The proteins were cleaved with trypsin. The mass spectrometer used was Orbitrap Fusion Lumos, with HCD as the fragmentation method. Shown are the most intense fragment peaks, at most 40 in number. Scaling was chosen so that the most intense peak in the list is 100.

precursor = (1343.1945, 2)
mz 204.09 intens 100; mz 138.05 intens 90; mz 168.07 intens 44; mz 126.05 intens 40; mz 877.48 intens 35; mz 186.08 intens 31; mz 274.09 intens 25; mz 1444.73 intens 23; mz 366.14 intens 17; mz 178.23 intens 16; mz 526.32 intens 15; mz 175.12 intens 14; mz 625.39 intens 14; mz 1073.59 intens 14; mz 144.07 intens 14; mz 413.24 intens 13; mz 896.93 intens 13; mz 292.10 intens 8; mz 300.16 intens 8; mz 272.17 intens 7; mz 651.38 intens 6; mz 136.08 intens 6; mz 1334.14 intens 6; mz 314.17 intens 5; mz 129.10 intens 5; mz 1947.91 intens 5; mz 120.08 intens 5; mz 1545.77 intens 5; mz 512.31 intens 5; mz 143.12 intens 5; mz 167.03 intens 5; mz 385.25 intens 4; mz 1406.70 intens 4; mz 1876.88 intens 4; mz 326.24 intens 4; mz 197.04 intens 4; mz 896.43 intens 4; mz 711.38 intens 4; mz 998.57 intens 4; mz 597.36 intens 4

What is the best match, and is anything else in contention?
{"VAQ(+0.98)LIVIASDETPC(+57.02)NPVPESYLIR": "95%"}

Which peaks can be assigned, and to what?
Imm-Y = 136.08; a2 = 143.12; y1 = 175.12; b3 = 300.16; int(AQ(+0.98)L) = 314.17; int(LIV) = 326.24; a4 = 385.25; b4 = 413.24; b5 = 526.32; b6 = 625.39; y5 = 651.38; y7 = 877.48; y9 = 1073.59; y12 = 1444.73; y13 = 1545.77; y16 = 1876.88; y17 = 1947.91

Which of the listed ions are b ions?
b3, b4, b5 and b6.